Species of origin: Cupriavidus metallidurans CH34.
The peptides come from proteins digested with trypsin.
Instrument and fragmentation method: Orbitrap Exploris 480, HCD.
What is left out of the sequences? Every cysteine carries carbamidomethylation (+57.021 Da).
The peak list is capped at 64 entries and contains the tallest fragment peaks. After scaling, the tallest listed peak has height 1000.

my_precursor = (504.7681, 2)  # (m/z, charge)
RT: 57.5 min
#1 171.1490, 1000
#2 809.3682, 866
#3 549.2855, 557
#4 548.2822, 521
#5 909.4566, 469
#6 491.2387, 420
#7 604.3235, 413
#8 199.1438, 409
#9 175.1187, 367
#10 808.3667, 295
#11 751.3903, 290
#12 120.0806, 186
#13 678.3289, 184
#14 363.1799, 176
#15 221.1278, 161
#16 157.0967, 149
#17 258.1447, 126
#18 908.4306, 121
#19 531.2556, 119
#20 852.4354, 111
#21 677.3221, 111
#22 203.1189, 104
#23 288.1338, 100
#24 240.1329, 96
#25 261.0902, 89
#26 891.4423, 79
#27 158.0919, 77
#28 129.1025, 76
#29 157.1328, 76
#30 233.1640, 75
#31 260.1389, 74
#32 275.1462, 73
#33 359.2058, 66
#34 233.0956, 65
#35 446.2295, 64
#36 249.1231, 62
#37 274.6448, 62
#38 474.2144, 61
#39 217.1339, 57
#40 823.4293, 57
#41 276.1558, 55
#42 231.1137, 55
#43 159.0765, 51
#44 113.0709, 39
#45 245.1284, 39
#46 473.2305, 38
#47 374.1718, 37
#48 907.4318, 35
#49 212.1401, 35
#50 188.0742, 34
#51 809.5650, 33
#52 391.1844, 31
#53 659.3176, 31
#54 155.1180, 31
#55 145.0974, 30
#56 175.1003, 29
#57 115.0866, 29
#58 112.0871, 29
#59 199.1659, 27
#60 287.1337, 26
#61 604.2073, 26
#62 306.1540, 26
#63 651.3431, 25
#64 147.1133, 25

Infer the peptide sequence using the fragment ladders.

A precursor at m/z 504.7681 with charge 2+ means a neutral mass of 1007.522 Da.

y ions in order from the C-terminus, measured from water plus a proton (19.018):
y1 175.1187: +156.1009 = R
y3 363.1799: +188.0612 = possibly G + M, or S + T (order not shown)
y4 491.2387: +128.0588 = Q
y5 604.3235: +113.0848 = L/I
y6 751.3903: +147.0668 = F
y7 852.4354: +101.0451 = T
y8 909.4566: +57.0212 = G
MH+ minus the last y ion: 99.07 = V

b series, read from the N-terminus, starting from a proton (1.007):
b ion 157.0967: +156.0894 = possibly R, or G + V (order not shown)
b ion 258.1447: +101.0480 = T

Putting the steps together: VGTFLQ{188.0612}R. This is not a full sequence. Leu and Ile weigh the same, so both are written L.

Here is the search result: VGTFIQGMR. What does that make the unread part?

Gap 188.0612 -> GM (188.062)
Calculated mass 1007.522 Da; observed 1007.522 Da.

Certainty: secure
Ions assigned: 909.4566 y8; 491.2387 y4; 604.3235 y5; 175.1187 y1; 751.3903 y6; 120.0806 Imm-F; 363.1799 y3; 157.0967 b2; 258.1447 b3; 852.4354 y7; 240.1329 b3-H2O; 891.4423 y8-H2O; 158.0919 y1-NH3; 129.1025 a2; 446.2295 y8-H2O²⁺; 474.2144 y4-NH3; 473.2305 y4-H2O; 112.0871 Imm-R-NH3
Likely co-fragmented peptide: VVMEPFER, 2+, precursor 503.75. Ions: 199.1438 b2; 548.2822 y4; 677.3221 y5; 808.3667 y6; 907.4318 y7